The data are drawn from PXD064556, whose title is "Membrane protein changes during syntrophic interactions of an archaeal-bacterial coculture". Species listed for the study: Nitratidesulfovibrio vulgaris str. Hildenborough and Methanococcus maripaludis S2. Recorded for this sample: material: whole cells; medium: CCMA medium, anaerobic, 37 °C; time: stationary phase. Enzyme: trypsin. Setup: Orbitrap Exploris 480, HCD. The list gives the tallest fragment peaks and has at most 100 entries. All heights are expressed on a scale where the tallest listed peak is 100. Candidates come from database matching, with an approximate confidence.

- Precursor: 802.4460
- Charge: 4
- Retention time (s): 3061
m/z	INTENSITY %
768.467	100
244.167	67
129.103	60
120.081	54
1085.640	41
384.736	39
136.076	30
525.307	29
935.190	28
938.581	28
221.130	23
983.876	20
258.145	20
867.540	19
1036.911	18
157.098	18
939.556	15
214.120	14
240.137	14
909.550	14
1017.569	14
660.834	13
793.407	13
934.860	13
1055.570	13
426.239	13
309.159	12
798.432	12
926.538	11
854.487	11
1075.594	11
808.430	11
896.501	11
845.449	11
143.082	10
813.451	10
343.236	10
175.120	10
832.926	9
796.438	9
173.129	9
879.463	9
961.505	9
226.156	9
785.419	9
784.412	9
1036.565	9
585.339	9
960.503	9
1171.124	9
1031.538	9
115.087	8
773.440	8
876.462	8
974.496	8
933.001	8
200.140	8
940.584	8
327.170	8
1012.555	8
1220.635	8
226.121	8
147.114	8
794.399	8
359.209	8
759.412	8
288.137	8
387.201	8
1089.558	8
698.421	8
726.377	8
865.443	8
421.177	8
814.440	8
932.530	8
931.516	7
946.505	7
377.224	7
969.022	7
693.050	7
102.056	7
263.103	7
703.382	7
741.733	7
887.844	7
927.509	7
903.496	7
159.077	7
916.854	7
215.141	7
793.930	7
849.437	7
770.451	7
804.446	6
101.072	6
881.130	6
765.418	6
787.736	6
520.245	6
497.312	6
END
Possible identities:
1. VGTFDGTFEDILKITKENIFAVPQTVVPK, 90%
Modifications: none
Molecular formula: C149H236N34O44
Calculated monoisotopic mass: 3205.7275 Da
Matched intensity: 53%
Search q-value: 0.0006
From protein: Dinuclear metal center YbgI/SA1388 family protein (MMP0053, Q6M164)
Neutral mass: 3205.755 Da
Order not fixed by the main ion series: G6-I19, P23-V26
Peak annotations:
y1: 147.114
y2: 244.167
y3: 343.236
y7: 768.467
y7(2+): 384.736
y8: 867.540
y9: 938.581
y10: 1085.640
y24(3+): 896.501
y25(3+): 934.860
y26(3+): 983.876
y27(3+): 1017.569
y28(3+): 1036.565
b2: 157.098
b3: 258.145
b5: 520.245
y2-H2O: 226.156
b3-H2O: 240.137
b4-H2O: 387.201
a2: 129.103
int. GT: 159.077
int. IT: 215.141
int. PQ: 226.121
int. FD: 263.103
int. PQT-H2O: 309.159
int. PQT: 327.170
int. GTFD: 421.177
int. VPQT: 426.239
int. PQTVV: 525.307
imm. Q: 101.072
imm. E: 102.056
imm. F: 120.081
y25(3+) M+1: 935.190